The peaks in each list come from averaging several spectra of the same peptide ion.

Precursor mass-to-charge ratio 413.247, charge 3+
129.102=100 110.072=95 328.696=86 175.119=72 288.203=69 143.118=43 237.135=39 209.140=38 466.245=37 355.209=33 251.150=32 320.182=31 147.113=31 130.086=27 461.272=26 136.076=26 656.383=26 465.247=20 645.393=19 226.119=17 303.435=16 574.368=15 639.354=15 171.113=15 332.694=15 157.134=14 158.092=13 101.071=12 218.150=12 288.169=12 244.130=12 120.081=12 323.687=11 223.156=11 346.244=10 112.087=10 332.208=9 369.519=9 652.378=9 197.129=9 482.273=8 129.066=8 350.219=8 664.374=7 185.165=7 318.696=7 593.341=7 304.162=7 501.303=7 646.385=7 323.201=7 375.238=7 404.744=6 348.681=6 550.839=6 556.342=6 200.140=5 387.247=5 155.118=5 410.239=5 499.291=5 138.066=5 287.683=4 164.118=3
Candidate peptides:
  HVIDKAIDKAK (firm, 99%)
Mods: none
Theoretical neutral mass: 1236.7190 Da
Intensity explained: 42%
Protein match: Probable transcriptional regulatory protein YeeN (yeeN, P0A8A2)
Protein positions: 62-72
Residues the ladder does not order: none
Fragment assignments:
147.113  y1 +K
218.150  y2 +A
346.244  y3 +K
461.272  y4 +D
287.683  y5²⁺ +I
645.393  y6 +A
323.201  y6²⁺
387.247  y7²⁺ +K
501.303  y9²⁺ +ID
550.839  y10²⁺ +V
237.135  b2 +HV
350.219  b3 +I
465.247  b4 +D
593.341  b5 +K
664.374  b6 +A
332.694  b6²⁺
129.102  y1-H2O
130.086  y1-NH3
200.140  y2-H2O
556.342  y5-H2O
332.208  b3-H2O
288.169  b5-H2O²⁺
323.687  b6-H2O²⁺
209.140  a2
110.072  imm. H
646.385  y6 isotope

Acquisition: Origin (species): Escherichia coli. For these spectra the fragmentation method was HCD.